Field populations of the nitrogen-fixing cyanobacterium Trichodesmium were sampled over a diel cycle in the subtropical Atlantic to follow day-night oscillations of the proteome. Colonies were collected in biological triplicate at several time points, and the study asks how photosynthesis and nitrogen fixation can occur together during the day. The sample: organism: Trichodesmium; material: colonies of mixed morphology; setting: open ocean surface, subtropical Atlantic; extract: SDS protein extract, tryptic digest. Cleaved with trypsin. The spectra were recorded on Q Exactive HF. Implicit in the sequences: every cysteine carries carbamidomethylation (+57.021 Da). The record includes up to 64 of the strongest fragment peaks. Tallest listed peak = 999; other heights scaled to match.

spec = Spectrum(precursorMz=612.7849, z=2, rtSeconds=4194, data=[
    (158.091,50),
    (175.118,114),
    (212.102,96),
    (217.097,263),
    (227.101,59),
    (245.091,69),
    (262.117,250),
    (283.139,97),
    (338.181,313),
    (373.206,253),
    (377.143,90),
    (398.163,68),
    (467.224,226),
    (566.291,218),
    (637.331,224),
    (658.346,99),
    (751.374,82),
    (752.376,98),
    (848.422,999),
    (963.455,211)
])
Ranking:
1. FNDPNAVEYR (prob. 0.99)
Modifications: none
Formula: C54H77N15O18
Theoretical neutral mass: 1223.5571 Da
Explained intensity: 80%
Bonds covered: 8 of 9
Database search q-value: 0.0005
Labelled peaks:
- 158.091: y1-NH3
- 175.118: y1
- 212.102: int. PN
- 245.091: b2-NH3
- 262.117: b2
- 283.139: int. PNA
- 338.181: y2
- 377.143: b3
- 398.163: int. DPNA
- 467.224: y3
- 566.291: y4
- 637.331: y5
- 751.374: y6
- 848.422: y7
- 963.455: y8